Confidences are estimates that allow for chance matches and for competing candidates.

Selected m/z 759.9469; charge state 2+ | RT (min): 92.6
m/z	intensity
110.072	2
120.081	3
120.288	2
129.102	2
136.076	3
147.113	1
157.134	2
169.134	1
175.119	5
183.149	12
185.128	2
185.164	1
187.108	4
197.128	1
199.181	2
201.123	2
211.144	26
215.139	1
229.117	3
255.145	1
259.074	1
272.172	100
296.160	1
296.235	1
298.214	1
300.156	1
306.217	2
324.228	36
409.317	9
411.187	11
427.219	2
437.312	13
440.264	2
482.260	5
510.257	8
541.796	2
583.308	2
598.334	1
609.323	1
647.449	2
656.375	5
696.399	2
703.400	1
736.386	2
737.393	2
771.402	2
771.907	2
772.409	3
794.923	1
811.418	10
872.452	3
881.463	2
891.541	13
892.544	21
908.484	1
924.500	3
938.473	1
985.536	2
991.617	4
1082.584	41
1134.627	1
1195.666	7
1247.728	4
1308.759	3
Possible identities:
* LPILPLTDGVIDPR | near certain, 99%
Modified residues: none
Formula: C70H119N17O20
Monoisotopic mass: 1517.8817 Da
Explained intensity: 70%
Bond coverage: 10 of 13
Taxon: Paracoccus denitrificans
Residues the ladder does not order: G9-D12
Peak annotations: 175.119 is y1; 183.149 is a2; 197.128 is int(LT-H2O); 201.123 is int(ID-CO); 211.144 is b2; 215.139 is int(LT); 229.117 is int(ID); 255.145 is y2-NH3; 272.172 is y2; 296.235 is a3; 306.217 is b3-H2O; 324.228 is b3; 409.317 is a4; 427.219 is int(PLTD); 437.312 is b4; 541.796 is y10++; 583.308 is int(PLTDGV); 598.334 is y11++; 647.449 is b6; 656.375 is y6; 703.400 is y13++; 771.402 is y7; 872.452 is y8; 985.536 is y9; 1082.584 is y10; 1195.666 is y11; 1247.728 is b12; 1308.759 is y12

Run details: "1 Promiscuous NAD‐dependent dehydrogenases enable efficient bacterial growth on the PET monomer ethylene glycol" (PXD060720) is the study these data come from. Organism(s): Paracoccus denitrificans SD1. Recorded for this sample: material: cells. Proteolysis: trypsin. The spectra come from Orbitrap Exploris 480, and fragmentation was by HCD.